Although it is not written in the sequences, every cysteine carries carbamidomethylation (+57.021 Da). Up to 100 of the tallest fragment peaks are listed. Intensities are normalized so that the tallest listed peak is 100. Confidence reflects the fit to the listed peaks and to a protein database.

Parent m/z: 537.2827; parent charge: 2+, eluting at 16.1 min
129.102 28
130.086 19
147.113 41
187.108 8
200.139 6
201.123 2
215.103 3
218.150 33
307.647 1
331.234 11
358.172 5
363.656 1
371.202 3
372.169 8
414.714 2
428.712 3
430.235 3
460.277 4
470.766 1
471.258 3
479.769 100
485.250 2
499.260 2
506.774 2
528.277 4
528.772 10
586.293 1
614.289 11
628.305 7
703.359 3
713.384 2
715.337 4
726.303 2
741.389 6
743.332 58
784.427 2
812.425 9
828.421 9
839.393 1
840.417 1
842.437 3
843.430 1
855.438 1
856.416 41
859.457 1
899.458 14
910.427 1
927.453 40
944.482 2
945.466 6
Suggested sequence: DVRNEELAK
Est. probability: 0.99
Could also be: none close
Modified residues: none; Formula: C44H76N14O17; Monoisotopic mass: 1072.5513 Da; Precursor error: -0.4 ppm; Neutral mass: 1072.551 Da; Order not shown by the fragments: none
Assigned peaks: 479.769 y8(2+); 743.332 b6; 147.113 y1; 856.416 b7; 927.453 b8; 218.150 y2; 129.102 y1-H2O; 130.086 y1-NH3; 899.458 a8; 331.234 y3; 614.289 b5; 528.772 p-NH3(2+); 828.421 a7; 372.169 b6(2+); 187.108 a2; 200.139 y2-H2O; 460.277 y4; 715.337 a6; 528.277 p-H2O(2+); 842.437 y7-NH3; 703.359 y6; 371.202 b3; 215.103 b2; 471.258 y8-NH3(2+); 430.235 y7(2+); 428.712 b7(2+); 485.250 b4; 726.303 b6-NH3; 499.260 int VRNE; 201.123 y2-NH3; 586.293 a5; 910.427 b8-NH3; 307.647 b5(2+); 839.393 b7-NH3; 859.457 y7; 363.656 b6-NH3(2+); 470.766 y8-H2O(2+)

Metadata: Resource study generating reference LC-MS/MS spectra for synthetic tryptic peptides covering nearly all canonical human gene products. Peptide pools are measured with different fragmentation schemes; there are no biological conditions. Conditions of this sample: run type: standard. Method used for fragmentation: HCD. Material: synthetic peptides.